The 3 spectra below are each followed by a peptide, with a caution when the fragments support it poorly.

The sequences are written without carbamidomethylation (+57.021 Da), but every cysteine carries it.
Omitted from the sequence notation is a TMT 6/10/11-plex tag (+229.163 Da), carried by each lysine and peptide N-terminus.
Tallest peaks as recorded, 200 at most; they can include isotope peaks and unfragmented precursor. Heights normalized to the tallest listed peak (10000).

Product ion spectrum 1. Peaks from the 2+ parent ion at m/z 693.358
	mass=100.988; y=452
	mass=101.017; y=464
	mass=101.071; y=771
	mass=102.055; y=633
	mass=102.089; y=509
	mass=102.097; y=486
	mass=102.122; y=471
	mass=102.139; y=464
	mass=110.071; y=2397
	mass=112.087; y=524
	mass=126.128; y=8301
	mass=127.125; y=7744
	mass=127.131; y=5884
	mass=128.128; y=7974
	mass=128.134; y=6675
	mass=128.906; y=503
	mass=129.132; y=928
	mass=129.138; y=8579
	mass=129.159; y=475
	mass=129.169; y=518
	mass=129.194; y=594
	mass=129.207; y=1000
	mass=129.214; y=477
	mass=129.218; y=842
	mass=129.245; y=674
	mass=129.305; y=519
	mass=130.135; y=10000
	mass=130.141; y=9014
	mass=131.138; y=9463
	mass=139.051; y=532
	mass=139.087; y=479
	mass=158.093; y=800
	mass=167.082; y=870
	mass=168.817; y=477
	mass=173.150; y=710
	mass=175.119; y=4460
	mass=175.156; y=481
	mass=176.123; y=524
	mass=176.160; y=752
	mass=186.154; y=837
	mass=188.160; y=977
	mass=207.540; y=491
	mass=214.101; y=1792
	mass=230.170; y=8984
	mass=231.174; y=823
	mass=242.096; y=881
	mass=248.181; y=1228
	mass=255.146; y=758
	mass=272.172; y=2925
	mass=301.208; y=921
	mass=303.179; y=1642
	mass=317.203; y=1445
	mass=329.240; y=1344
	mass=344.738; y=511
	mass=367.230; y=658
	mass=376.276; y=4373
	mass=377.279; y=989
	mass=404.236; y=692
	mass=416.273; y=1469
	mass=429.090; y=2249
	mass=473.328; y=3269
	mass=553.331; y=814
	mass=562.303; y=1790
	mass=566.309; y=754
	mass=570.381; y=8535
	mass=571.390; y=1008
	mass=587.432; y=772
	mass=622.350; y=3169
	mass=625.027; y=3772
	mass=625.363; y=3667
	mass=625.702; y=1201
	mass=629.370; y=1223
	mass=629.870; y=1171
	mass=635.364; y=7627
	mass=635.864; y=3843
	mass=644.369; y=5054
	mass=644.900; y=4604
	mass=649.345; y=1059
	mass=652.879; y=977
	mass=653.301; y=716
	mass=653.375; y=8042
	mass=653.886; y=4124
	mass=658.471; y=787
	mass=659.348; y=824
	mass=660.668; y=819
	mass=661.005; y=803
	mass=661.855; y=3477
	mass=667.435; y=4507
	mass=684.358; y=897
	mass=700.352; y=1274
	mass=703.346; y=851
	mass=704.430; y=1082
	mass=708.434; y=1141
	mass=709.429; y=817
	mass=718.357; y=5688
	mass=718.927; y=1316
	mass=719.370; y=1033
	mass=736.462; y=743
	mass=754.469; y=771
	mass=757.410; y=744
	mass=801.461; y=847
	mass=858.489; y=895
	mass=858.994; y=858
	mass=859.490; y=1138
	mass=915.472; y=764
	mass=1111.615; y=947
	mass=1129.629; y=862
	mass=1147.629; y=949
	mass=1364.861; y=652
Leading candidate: SSSASS[Phospho]PPK
Reliability: 98%
Cleavages seen: 7 of 8
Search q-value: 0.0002
Neutral mass: 1384.701 Da
Peak annotations: y1 at 376.276 | y2 at 473.328 | y3 at 570.381 | b1 at 317.203 | b2 at 404.236 | b4 at 562.303 | b5 at 649.345 | y4-H2O at 719.370 | b6-H3PO4 at 718.357 | precursor-H3PO4(2+) at 644.369 | precursor-H2O(2+) at 684.358 | tag ion at 230.170 | reporter ion at 126.128 | reporter ion at 127.125 | reporter ion at 127.131 | reporter ion at 128.128 | reporter ion at 128.134 | reporter ion at 129.132 | reporter ion at 129.138 | reporter ion at 130.135 | reporter ion at 130.141 | reporter ion at 131.138 | tag ion isotope at 231.174 | y1 isotope at 377.279 | y3 isotope at 571.390

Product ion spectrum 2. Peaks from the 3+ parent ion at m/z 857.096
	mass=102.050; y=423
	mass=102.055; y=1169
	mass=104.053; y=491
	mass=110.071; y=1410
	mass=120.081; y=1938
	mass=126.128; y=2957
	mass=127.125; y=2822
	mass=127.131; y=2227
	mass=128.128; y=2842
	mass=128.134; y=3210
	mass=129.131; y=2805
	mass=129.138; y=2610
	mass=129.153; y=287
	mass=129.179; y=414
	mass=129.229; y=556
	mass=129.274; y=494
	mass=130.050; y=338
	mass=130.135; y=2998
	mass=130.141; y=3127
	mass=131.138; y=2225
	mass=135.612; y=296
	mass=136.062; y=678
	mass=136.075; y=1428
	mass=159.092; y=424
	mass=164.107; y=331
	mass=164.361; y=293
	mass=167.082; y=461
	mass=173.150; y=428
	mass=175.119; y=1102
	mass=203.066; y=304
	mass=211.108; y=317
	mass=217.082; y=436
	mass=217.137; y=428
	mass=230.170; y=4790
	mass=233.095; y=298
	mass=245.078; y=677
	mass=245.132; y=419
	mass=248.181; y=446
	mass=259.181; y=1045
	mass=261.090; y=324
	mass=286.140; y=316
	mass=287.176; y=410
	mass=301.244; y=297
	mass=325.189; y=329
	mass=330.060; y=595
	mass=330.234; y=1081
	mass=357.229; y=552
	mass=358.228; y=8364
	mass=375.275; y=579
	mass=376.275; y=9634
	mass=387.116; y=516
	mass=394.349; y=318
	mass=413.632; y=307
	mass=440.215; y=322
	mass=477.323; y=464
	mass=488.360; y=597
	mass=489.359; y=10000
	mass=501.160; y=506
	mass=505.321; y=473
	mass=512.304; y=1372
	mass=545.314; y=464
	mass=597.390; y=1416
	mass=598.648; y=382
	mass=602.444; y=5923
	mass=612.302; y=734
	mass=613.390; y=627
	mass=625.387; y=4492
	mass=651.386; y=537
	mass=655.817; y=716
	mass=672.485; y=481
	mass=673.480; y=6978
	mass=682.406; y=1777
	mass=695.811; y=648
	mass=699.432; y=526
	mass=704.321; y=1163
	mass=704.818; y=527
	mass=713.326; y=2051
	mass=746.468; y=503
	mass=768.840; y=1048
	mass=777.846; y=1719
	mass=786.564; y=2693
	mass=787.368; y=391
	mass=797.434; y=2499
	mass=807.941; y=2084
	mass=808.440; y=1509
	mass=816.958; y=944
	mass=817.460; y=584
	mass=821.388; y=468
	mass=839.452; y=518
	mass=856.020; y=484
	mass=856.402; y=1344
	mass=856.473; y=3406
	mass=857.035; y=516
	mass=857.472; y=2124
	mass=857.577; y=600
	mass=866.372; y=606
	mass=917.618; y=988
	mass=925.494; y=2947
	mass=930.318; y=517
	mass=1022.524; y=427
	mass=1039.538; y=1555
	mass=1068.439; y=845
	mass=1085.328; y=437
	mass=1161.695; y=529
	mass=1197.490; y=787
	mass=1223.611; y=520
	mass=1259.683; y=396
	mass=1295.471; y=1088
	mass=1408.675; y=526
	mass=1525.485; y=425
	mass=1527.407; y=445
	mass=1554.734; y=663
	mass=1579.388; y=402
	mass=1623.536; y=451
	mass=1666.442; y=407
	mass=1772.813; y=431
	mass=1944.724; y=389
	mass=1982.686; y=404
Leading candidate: QPGIGDQNS[Phospho]DSDEMLAILK
Reliability: 70%
Close rivals: QPGIGDQNSDS[Phospho]DEMLAILK, probability 25%
The site of the modification is ambiguous.
Neutral mass: 2568.266 Da
Peak annotations for the leading candidate: y1 at 376.275 | y2 at 489.359 | y3 at 602.444 | y4 at 673.480 | y5 at 786.564 | b1 at 358.228 | b3 at 512.304 | b4 at 625.387 | b5 at 682.406 | b6 at 797.434 | b7 at 925.494 | b8 at 1039.538 | a1 at 330.234 | a4 at 597.390 | internal DS at 203.066 | internal DE-CO at 217.082 | internal ML-CO at 217.137 | internal EM-CO at 233.095 | internal DE at 245.078 | internal ML at 245.132 | internal EM at 261.090 | internal IGD at 286.140 | internal PGIG at 325.189 | internal PGIGD at 440.215 | imm. E at 102.055 | imm. M at 104.053 | tag ion at 230.170 | reporter ion at 126.128 | reporter ion at 127.125 | reporter ion at 127.131 | reporter ion at 128.128 | reporter ion at 128.134 | reporter ion at 129.131 | reporter ion at 129.138 | reporter ion at 130.135 | reporter ion at 130.141 | reporter ion at 131.138

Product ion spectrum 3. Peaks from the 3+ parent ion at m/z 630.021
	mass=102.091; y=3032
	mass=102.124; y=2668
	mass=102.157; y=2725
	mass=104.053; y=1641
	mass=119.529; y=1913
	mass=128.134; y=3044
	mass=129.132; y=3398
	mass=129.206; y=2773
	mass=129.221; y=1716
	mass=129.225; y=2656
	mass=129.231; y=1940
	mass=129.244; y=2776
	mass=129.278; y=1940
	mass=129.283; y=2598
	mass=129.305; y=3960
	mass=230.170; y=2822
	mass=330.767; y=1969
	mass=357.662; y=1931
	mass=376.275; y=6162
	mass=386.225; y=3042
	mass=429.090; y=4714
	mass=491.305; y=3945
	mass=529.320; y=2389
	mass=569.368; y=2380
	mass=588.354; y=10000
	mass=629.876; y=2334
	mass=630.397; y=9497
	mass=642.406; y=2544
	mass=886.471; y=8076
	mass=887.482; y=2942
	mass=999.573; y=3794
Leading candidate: LDAIEDLMAVPDK
Reliability: 99%
Cleavages seen: 7 of 12
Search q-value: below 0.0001
Neutral mass: 1887.041 Da
Peak annotations: y1 at 376.275 | y2 at 491.305 | y3 at 588.354 | b3 at 529.320 | b4 at 642.406 | b6 at 886.471 | b7 at 999.573 | imm. M at 104.053 | tag ion at 230.170 | reporter ion at 128.134 | reporter ion at 129.132 | b6 isotope at 887.482

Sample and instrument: The sample analysed here came from Rattus norvegicus. The study asks how glucose stimulation changes protein phosphorylation and kinase activity over time in insulin-secreting rat beta-cells. INS-1E cells were exposed to high glucose (16.7 mM) or kept at low glucose (2.5 mM) for 5, 30 and 60 min. Samples were TMT10plex-multiplexed, so each run holds several conditions, and both phospho-enriched and non-enriched fractions were analysed. RIPA lysis, TCEP reduction, iodoacetamide alkylation, methanol/chloroform precipitation, trypsin/LysC digestion, TMT10plex labelling and pooling, TiO2 phosphopeptide enrichment; nano RP-LC MS/MS on an LTQ Orbitrap Elite with C18 PepMap columns. enzyme=trypsin. Source instrument: LTQ Orbitrap Elite.